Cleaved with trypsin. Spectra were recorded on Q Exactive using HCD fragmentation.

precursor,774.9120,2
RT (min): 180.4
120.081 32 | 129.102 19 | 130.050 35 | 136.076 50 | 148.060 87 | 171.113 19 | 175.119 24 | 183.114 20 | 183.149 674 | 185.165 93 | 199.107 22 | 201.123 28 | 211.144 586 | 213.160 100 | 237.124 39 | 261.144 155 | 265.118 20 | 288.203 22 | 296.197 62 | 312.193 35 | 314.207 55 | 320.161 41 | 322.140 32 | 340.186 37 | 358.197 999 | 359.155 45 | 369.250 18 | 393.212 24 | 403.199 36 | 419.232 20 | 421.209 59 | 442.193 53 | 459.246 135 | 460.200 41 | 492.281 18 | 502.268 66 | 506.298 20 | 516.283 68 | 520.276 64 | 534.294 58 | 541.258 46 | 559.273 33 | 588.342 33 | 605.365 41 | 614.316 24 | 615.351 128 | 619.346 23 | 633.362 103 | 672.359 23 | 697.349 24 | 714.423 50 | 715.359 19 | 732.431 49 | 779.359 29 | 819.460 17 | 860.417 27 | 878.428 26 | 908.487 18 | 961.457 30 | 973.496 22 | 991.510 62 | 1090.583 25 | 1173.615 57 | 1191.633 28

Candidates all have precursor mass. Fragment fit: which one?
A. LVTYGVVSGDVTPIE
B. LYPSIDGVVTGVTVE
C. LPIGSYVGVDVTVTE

Choice A (LVTYGVVSGDVTPIE).

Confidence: firm
Fragment assignments:
* 130.050 = y1-H2O
* 136.076 = imm Y
* 148.060 = y1
* 171.113 = int TP-CO
* 183.114 = int VT-H2O
* 183.149 = int PI-CO
* 185.165 = a2
* 199.107 = int TP
* 201.123 = int VT
* 211.144 = int PI
* 213.160 = b2
* 237.124 = int TY-CO
* 261.144 = y2
* 265.118 = int TY
* 296.197 = b3-H2O
* 312.193 = int TPI
* 314.207 = b3
* 320.161 = int YGV
* 322.140 = int TYG
* 340.186 = y3-H2O
* 358.197 = y3
* 359.155 = int VSGD
* 419.232 = int YGVV
* 421.209 = int VTYG
* 459.246 = y4
* 506.298 = a5
* 516.283 = b5-H2O
* 534.294 = b5
* 605.365 = a6
* 615.351 = b6-H2O
* 633.362 = b6
* 714.423 = b7-H2O
* 732.431 = b7
* 819.460 = b8
* 973.496 = b10-H2O
* 991.510 = b10
* 1090.583 = b11
* 1173.615 = b12-H2O
* 1191.633 = b12